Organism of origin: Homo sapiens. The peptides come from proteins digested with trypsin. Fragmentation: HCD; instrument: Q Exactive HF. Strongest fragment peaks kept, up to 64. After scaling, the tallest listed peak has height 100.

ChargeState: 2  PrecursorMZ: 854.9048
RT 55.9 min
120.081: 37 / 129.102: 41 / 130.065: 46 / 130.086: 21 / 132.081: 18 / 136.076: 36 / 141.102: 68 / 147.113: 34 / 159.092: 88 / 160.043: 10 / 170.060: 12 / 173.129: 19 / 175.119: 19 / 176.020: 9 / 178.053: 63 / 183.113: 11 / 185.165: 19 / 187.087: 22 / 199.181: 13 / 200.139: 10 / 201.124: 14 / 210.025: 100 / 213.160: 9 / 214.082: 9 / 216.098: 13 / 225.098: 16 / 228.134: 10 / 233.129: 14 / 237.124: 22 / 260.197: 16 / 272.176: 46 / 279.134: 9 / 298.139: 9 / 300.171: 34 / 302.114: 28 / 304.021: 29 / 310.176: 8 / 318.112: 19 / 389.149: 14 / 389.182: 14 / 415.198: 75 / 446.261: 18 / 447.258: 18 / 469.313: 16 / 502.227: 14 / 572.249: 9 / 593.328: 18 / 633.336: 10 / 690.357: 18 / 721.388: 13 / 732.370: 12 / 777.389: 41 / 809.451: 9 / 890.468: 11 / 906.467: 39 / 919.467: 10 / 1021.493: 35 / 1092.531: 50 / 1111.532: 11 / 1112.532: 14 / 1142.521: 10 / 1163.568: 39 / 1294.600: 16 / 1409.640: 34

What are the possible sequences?
LWDMAADGQQFGEIK 99%

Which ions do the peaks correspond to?
120.081: F immonium; 129.102: y1-H2O; 130.086: y1-NH3; 147.113: y1; 159.092: W immonium; 260.197: y2; 272.176: a2; 300.171: b2; 318.112: int(DMA); 389.149: int(DMAA); 415.198: b3; 446.261: y4; 593.328: y5; 721.388: y6; 906.467: y8; 1021.493: y9; 1092.531: y10; 1163.568: y11; 1294.600: y12; 1409.640: y13

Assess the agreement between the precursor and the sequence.
The deviation from the calculated m/z of 854.9036 is +1.4 ppm.

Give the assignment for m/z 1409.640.
Peak at m/z 1409.640, assigned y13: the last 13 residues (DMAADGQQFGEIK), charge 1+.

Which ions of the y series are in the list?
y1, y2, y4, y5, y6, y8, y9, y10, y11, y12 and y13.